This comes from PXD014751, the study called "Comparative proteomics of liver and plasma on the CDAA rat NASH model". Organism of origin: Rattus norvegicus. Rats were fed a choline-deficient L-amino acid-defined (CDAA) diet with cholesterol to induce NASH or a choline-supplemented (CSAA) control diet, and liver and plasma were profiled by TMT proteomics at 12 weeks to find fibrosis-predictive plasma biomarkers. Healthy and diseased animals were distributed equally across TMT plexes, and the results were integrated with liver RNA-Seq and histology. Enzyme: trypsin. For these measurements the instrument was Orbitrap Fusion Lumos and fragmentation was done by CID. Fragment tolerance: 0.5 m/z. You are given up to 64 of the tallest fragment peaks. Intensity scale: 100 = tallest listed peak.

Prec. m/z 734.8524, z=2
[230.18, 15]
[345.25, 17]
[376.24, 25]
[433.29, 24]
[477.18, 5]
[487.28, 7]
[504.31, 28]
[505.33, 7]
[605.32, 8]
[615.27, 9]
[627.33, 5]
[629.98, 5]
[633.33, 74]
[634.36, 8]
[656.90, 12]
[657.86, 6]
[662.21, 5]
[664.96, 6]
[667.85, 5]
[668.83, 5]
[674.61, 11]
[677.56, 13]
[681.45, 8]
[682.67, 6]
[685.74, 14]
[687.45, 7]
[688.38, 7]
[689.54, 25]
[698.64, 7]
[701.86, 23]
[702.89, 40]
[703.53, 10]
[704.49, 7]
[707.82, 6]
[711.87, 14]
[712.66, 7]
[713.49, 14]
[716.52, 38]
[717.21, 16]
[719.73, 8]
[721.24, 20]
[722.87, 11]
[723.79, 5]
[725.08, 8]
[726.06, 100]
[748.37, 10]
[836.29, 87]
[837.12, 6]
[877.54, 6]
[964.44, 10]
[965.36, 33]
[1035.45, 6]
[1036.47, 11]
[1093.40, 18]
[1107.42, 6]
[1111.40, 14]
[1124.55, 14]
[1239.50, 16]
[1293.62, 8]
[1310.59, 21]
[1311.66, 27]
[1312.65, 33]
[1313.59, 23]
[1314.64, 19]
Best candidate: (tmt)-DC(cam)SEDEQK(tmt)
Confidence: 0.99
Modifications: a TMT 6/10/11-plex tag on the N-terminus, carbamidomethylation on C2 and a TMT 6/10/11-plex tag on K8
Calculated monoisotopic mass: 1467.6917 Da
Precursor mass error: -1.0 ppm
Explained intensity: 45%
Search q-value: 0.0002
Protein: Ubiquitin carboxyl-terminal hydrolase MINDY (Mindy3, A6JM32)
Position in protein: 76-83
Species: Rattus norvegicus
Peak labels: 345.25 = b1, 376.24 = y1, 477.18 = a2, 504.31 = y2, 615.27 = y3-H2O, 633.33 = y3, 634.36 = y3 M+1, 721.24 = b4, 726.06 = parent-H2O^2, 748.37 = y4, 836.29 = b5, 837.12 = b5 M+1, 877.54 = y5, 964.44 = y6, 965.36 = b6, 1093.40 = b7, 1107.42 = y7-NH3, 1124.55 = y7